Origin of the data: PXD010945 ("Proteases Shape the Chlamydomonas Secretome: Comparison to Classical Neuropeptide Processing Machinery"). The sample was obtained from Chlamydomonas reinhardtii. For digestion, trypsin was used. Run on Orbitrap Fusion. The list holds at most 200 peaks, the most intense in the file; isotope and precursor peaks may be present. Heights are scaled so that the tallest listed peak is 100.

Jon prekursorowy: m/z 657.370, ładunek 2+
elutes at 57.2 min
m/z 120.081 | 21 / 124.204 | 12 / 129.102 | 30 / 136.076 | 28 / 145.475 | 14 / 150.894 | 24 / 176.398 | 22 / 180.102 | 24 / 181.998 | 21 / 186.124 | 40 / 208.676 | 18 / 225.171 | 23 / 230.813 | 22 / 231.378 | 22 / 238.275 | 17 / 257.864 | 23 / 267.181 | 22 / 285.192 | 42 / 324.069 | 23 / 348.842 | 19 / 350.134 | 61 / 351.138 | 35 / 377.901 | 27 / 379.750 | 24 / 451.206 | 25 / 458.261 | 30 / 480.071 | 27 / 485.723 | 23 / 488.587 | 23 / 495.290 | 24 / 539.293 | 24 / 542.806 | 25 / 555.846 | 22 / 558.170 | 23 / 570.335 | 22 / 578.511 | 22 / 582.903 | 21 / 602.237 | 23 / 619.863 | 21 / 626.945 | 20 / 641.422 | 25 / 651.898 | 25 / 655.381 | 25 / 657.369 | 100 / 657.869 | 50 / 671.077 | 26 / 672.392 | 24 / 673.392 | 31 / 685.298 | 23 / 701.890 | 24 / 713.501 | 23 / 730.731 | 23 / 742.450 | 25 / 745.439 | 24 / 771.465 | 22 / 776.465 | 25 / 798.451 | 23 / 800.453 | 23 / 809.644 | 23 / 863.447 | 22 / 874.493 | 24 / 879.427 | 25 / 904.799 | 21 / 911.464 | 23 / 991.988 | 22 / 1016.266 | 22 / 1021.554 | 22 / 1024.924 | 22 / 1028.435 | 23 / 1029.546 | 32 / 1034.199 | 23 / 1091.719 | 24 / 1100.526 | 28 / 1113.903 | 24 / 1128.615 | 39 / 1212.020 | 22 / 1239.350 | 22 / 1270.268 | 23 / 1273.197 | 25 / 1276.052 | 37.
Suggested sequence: GKVEEVTLPVDK (probable, 90%)
Chemical formula: C58H100N14O20; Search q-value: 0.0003; Protein's organism: Chlamydomonas reinhardtii; Observed mass: 1312.725 Da
Fragment assignments: 129.102 is y1-H2O, 186.124 is b2, 267.181 is b3-H2O, 285.192 is b3, 458.261 is y4, 657.369 is precursor++, 657.869 is precursor++ isotope, 672.392 is y6, 771.465 is y7, 1029.546 is y9, 1128.615 is y10